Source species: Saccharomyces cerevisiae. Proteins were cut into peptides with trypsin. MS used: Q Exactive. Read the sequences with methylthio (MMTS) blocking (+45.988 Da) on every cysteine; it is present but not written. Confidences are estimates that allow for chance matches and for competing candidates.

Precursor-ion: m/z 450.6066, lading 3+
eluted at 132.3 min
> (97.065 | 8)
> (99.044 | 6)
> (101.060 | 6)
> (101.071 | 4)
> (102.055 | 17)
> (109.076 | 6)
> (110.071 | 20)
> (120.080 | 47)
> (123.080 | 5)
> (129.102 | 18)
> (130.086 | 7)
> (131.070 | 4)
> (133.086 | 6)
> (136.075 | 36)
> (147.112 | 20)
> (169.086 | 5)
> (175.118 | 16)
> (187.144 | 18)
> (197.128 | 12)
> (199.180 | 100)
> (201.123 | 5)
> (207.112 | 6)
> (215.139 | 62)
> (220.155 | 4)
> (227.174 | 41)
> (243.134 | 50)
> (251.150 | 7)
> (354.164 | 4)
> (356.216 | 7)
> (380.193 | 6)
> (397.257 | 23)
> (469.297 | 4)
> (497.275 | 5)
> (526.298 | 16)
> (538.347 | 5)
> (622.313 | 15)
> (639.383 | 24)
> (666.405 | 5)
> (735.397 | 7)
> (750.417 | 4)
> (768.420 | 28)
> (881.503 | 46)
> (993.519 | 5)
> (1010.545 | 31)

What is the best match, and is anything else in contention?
{"ILLELELEHLK": "confident"}

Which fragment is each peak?
immonium E = 102.055, immonium H = 110.071, y1-H2O+ = 129.102, y1-NH3+ = 130.086, y1+ = 147.112, a2+ = 199.180, LE-CO internal = 215.139, b2+ = 227.174, LE internal = 243.134, HL internal = 251.150, LLE internal = 356.216, LEH internal = 380.193, y3+ = 397.257, b4+ = 469.297, y4+ = 526.298, y5+ = 639.383, y6-H2O+ = 750.417, y6+ = 768.420, y7+ = 881.503, y8-NH3+ = 993.519, y8+ = 1010.545

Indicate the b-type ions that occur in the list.
b2 and b4.

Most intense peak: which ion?
m/z 199.180 is labelled a2+, which refers to the first 2 residues (IL), charge 1+, minus CO.

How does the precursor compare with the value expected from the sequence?
The deviation from the calculated m/z of 450.6061 is +1.0 ppm.